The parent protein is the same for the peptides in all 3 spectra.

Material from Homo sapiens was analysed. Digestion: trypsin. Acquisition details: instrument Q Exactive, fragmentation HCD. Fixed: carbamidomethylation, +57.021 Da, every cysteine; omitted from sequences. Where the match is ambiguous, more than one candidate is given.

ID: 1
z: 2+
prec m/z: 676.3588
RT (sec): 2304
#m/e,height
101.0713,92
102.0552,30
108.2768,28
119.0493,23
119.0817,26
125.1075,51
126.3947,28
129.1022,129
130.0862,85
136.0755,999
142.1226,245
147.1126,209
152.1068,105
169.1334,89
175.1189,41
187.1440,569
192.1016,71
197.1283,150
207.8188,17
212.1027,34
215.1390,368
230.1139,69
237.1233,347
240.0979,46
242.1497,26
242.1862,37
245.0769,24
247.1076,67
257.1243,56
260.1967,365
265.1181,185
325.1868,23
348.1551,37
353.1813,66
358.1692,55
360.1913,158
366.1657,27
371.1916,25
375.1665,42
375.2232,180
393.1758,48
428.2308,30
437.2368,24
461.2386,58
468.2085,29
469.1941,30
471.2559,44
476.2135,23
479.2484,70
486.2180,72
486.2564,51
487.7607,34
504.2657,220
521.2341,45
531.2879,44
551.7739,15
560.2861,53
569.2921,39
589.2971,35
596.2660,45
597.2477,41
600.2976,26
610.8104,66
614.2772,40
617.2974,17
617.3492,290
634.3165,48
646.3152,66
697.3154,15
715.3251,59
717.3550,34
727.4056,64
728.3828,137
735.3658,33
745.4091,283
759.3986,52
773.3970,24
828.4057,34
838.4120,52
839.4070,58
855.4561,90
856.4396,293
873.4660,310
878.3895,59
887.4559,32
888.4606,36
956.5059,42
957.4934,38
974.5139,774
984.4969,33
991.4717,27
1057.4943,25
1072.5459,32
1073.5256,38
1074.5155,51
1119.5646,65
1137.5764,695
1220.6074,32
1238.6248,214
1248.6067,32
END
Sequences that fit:
#1 LTYTQQLEDLK - 0.99
Annotated peaks: 147.1126 (y1) | 260.1967 (y2) | 375.2232 (y3) | 504.2657 (y4) | 617.3492 (y5) | 745.4091 (y6) | 873.4660 (y7) | 437.2368 (y7(2+)) | 974.5139 (y8) | 487.7607 (y8(2+)) | 1137.5764 (y9) | 569.2921 (y9(2+)) | 1238.6248 (y10) | 215.1390 (b2) | 479.2484 (b4) | 735.3658 (b6) | 129.1022 (y1-H2O) | 130.0862 (y1-NH3) | 242.1862 (y2-H2O) | 486.2564 (y4-H2O) | 728.3828 (y6-NH3) | 855.4561 (y7-H2O) | 856.4396 (y7-NH3) | 428.2308 (y7-H2O(2+)) | 956.5059 (y8-H2O) | 957.4934 (y8-NH3) | 1119.5646 (y9-H2O) | 560.2861 (y9-H2O(2+)) | 1220.6074 (y10-H2O) | 610.8104 (y10-H2O(2+)) | 197.1283 (b2-H2O) | 360.1913 (b3-H2O) | 461.2386 (b4-H2O) | 589.2971 (b5-H2O) | 717.3550 (b6-H2O) | 1074.5155 (b9-H2O) | 187.1440 (a2) | 212.1027 (internal-TQ-H2O) | 230.1139 (internal-TQ) | 237.1233 (internal-TY-CO) | 242.1497 (internal-QL) | 245.0769 (internal-ED) | 247.1076 (internal-TY-H2O) | 257.1243 (internal-QQ) | 265.1181 (internal-TY) | 348.1551 (internal-TYT-H2O) | 353.1813 (internal-QLE-H2O) | 358.1692 (internal-TQQ) | 366.1657 (internal-TYT) | 371.1916 (internal-QLE) | 375.1665 (internal-YTQ-H2O) | 393.1758 (internal-YTQ) | 471.2559 (internal-TQQL) | 486.2180 (internal-QLED) | 521.2341 (internal-YTQQ) | 101.0713 (imm. Q) | 102.0552 (imm. E) | 136.0755 (imm. Y)

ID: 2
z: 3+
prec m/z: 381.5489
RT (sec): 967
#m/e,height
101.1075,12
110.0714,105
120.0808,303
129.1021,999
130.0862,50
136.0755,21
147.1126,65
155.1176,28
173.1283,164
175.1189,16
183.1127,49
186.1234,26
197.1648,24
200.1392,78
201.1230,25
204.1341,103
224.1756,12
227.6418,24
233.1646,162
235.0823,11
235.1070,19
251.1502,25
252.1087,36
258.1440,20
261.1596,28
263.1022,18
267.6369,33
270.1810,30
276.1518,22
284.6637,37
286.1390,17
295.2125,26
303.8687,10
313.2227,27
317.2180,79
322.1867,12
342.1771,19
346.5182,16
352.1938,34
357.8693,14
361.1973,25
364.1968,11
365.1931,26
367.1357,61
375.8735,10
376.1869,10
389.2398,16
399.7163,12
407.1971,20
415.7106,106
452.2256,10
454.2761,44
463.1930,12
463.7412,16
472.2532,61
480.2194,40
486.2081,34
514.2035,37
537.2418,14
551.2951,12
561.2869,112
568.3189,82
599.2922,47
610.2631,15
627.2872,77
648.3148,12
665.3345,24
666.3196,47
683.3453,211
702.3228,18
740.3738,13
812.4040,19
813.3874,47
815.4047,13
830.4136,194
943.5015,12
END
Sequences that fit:
#1 AKLFDNHLGK - 0.99
Annotated peaks: 147.1126 (y1) | 204.1341 (y2) | 317.2180 (y3) | 454.2761 (y4) | 227.6418 (y4(2+)) | 568.3189 (y5) | 284.6637 (y5(2+)) | 683.3453 (y6) | 342.1771 (y6(2+)) | 830.4136 (y7) | 415.7106 (y7(2+)) | 943.5015 (y8) | 472.2532 (y8(2+)) | 357.8693 (y9(3+)) | 200.1392 (b2) | 313.2227 (b3) | 129.1021 (y1-H2O) | 130.0862 (y1-NH3) | 186.1234 (y2-H2O) | 551.2951 (y5-NH3) | 276.1518 (y5-NH3(2+)) | 665.3345 (y6-H2O) | 666.3196 (y6-NH3) | 812.4040 (y7-H2O) | 813.3874 (y7-NH3) | 407.1971 (y7-NH3(2+)) | 463.7412 (y8-NH3(2+)) | 183.1127 (b2-NH3) | 295.2125 (b3-H2O) | 375.8735 (precursor-NH3(3+)) | 233.1646 (internal-LF-CO) | 235.1070 (internal-FD-CO) | 251.1502 (internal-HL) | 252.1087 (internal-NH) | 261.1596 (internal-LF) | 263.1022 (internal-FD) | 365.1931 (internal-NHL) | 367.1357 (internal-DNH) | 376.1869 (internal-LFD) | 480.2194 (internal-DNHL) | 514.2035 (internal-FDNH) | 101.1075 (imm. K) | 110.0714 (imm. H) | 120.0808 (imm. F)

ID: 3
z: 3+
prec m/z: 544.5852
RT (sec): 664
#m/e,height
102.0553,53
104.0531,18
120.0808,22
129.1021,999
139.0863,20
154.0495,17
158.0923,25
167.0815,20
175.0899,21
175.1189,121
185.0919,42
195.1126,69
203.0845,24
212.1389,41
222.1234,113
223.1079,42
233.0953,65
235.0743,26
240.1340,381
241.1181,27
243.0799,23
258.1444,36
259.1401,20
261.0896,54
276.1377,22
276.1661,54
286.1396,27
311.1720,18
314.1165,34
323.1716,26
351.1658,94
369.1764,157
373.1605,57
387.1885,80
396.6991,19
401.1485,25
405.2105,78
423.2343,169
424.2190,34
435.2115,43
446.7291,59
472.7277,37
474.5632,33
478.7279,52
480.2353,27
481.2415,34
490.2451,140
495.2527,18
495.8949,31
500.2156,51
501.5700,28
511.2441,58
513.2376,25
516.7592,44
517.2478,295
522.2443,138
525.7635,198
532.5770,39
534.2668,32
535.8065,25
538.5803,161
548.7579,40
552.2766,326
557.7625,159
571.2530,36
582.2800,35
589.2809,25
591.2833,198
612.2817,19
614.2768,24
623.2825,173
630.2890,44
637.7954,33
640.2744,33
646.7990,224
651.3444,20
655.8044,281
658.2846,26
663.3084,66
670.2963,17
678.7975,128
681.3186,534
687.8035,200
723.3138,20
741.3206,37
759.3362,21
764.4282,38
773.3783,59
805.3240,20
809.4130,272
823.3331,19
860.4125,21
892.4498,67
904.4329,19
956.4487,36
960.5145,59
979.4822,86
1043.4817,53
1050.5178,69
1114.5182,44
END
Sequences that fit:
#1 EKEMASM[+15.9949]KEEFTR - 0.99
Annotated peaks: 175.1189 (y1) | 276.1661 (y2) | 423.2343 (y3) | 552.2766 (y4) | 681.3186 (y5) | 809.4130 (y6) | 405.2105 (y6(2+)) | 956.4487 (y7) | 478.7279 (y7(2+)) | 1043.4817 (y8) | 522.2443 (y8(2+)) | 1114.5182 (y9) | 557.7625 (y9(2+)) | 623.2825 (y10(2+)) | 687.8035 (y11(2+)) | 501.5700 (y12(3+)) | 258.1444 (b2) | 387.1885 (b3) | 823.3331 (b7) | 678.7975 (b11(2+)) | 158.0923 (y1-NH3) | 259.1401 (y2-NH3) | 534.2668 (y4-H2O) | 663.3084 (y5-H2O) | 396.6991 (y6-NH3(2+)) | 892.4498 (y7-CH4SO) | 446.7291 (y7-CH4SO(2+)) | 979.4822 (y8-CH4SO) | 490.2451 (y8-CH4SO(2+)) | 513.2376 (y8-H2O(2+)) | 1050.5178 (y9-CH4SO) | 525.7635 (y9-CH4SO(2+)) | 548.7579 (y9-H2O(2+)) | 591.2833 (y10-CH4SO(2+)) | 614.2768 (y10-H2O(2+)) | 655.8044 (y11-CH4SO(2+)) | 240.1340 (b2-H2O) | 241.1181 (b2-NH3) | 369.1764 (b3-H2O) | 185.0919 (b3-H2O(2+)) | 500.2156 (b4-H2O) | 571.2530 (b5-H2O) | 658.2846 (b6-H2O) | 759.3362 (b7-CH4SO) | 805.3240 (b7-H2O) | 102.0553 (a1) | 538.5803 (precursor-H2O(3+)) | 175.0899 (internal-MA-CO) | 203.0845 (internal-MA) | 233.0953 (internal-EM-CO) | 235.0743 (internal-SM[+15.9949]) | 243.0799 (internal-EM-H2O) | 261.0896 (internal-EM) | 276.1377 (internal-M[+15.9949]K) | 104.0531 (imm. M) | 120.0808 (imm. F)

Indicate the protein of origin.
Myosin-7 (MYH7, P12883).